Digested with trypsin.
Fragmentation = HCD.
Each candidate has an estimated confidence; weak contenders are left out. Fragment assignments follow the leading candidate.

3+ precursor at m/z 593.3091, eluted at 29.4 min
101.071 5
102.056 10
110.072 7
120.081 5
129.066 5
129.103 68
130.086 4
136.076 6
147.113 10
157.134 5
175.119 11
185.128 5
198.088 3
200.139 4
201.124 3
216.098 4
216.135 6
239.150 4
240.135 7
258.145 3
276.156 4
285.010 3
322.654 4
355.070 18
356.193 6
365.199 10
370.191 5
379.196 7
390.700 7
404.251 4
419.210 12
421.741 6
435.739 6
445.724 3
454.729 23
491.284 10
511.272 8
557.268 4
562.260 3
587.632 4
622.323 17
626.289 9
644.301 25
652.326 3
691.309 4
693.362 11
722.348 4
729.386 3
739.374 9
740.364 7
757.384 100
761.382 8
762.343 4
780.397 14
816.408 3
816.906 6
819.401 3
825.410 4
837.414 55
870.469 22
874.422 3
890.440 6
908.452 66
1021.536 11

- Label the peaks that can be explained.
  147.11 y1 +K, 276.16 y2 +E, 404.25 y3 +K, 491.28 y4 +S, 622.32 y5 +M, 693.36 y6 +A, 780.40 y7 +S, 390.70 y7 2+, 837.41 y8 +G, 419.21 y8 2+, 908.45 y9 +A, 454.73 y9 2+, 1021.54 y10 +I, 511.27 y10 2+, 761.38 y16 2+, 825.41 y17 2+ +Q, 557.27 b6, 644.30 b7 +S, 322.65 b7 2+, 757.38 b8 +L, 379.20 b8 2+, 870.47 b9 +I, 435.74 b9 2+, 816.41 b17 2+, 129.10 y1-H2O, 130.09 y1-NH3, 258.15 y2-H2O, 819.40 y8-H2O, 890.44 y9-H2O, 445.72 y9-H2O 2+, 816.91 y17-NH3 2+, 239.15 b2-H2O, 240.14 b2-NH3, 120.08 b2-H2O 2+, 626.29 b7-H2O, 739.37 b8-H2O, 740.36 b8-NH3, 370.19 b8-H2O 2+, 729.39 a8, 587.63 parent-NH3 3+, 129.07 int(GA), 157.13 int(IA-CO), 185.13 int(IA), 198.09 int(AGS-H2O), 201.12 int(SL), 216.10 int(AGS), 216.14 int(SK), 101.07 Q immonium, 102.06 E immonium

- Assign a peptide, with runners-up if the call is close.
  KQGAGDSLIAGSAMSKEK - very strong, 99%

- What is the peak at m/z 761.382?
  Identity of m/z 761.382: y16 2+ - the last 16 residues (GAGDSLIAGSAMSKEK), charge 2+.

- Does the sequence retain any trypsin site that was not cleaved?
  2 (after K1 and K16).